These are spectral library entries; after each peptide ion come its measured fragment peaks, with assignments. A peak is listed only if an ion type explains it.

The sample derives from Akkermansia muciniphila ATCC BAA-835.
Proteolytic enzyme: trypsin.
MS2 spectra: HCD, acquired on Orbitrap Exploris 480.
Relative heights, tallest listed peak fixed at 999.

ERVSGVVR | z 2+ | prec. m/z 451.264
158.092:168 [y1-NH3],
175.119:999 [y1],
257.161:155 [y2-NH3],
269.122:183 [b2-NH3],
386.743:964 [y7^2+],
430.273:142 [y4],
442.259:976 [precursor-H2O^2+],
442.755:545 [precursor-NH3^2+],
517.309:557 [y5],
529.273:134 [b5],
600.346:188 [a6],
616.373:634 [y6],
628.342:510 [b6],
699.414:384 [a7],
727.414:371 [b7]
Probability: 99%